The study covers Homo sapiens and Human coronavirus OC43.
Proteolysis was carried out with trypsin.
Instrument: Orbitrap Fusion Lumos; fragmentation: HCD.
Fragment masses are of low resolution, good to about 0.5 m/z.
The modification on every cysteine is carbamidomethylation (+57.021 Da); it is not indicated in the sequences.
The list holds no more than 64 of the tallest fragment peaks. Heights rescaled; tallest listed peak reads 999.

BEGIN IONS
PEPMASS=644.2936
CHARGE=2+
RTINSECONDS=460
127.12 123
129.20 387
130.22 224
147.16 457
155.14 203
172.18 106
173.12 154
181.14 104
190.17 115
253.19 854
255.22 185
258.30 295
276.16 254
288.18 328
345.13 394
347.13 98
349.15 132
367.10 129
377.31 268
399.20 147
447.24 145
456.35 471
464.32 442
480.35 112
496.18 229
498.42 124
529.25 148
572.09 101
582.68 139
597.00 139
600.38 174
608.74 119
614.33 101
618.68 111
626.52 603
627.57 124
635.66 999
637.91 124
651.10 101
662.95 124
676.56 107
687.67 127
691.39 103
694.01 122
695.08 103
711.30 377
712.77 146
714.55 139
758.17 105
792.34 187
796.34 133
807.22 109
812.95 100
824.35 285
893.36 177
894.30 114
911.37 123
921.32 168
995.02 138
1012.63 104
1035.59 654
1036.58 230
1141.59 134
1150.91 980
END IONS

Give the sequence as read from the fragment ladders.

Neutral precursor mass: 1286.573 Da, from m/z 644.2936 at charge 2+.

Reading from the C-terminal end, the y series starts at water plus a proton (19.018):
y1 147.16: +128.14 = K/Q
y2 276.16: +129.00 = E
y3 377.31: +101.15 = T
y4 464.32: +87.01 = S
y6 691.39: +227.07 = a gap consistent with A + R, or K/Q + V, or L/I + N
y7 792.34: +100.95 = T
y8 921.32: +128.98 = E
y9 1035.59: +114.27 = N
y10 1150.91: +115.32 = D
Mass difference, last y ion to MH+: 136.67 = H

b ladder from the N-terminus, baseline proton = 1.007:
b2 253.19: +252.18 = a gap consistent with D + H
b3 367.10: +113.91 = N
b4 496.18: +129.08 = E
b6 711.30: +215.12 = a gap consistent with K/Q + S, or N + T
b7 824.35: +113.05 = L/I
b8 911.37: +87.02 = S
b9 1012.63: +101.26 = T
b10 1141.59: +128.96 = E
What remains between the final b ion and the whole peptide (MH+, less water)? 127.98 = K/Q

Between the cleavages of b 711.30 and y 691.39, by the precursor mass: 114.10 = N

Calculated mass 1286.574 Da; matched peptide HDNETNLSTEK. The ladders do not distinguish L from I or K from Q.

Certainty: confident, 99%
Matched peaks:
129.20	y1-H2O
147.16	y1
253.19	b2
276.16	y2
349.15	b3-H2O
367.10	b3
377.31	y3
456.35	b8++
464.32	y4
496.18	b4
635.66	prec-H2O++
691.39	y6
711.30	b6
792.34	y7
824.35	b7
893.36	b8-H2O
894.30	b8-H2O M+1
911.37	b8
921.32	y8
1012.63	b9
1035.59	y9
1036.58	y9 M+1
1141.59	b10
1150.91	y10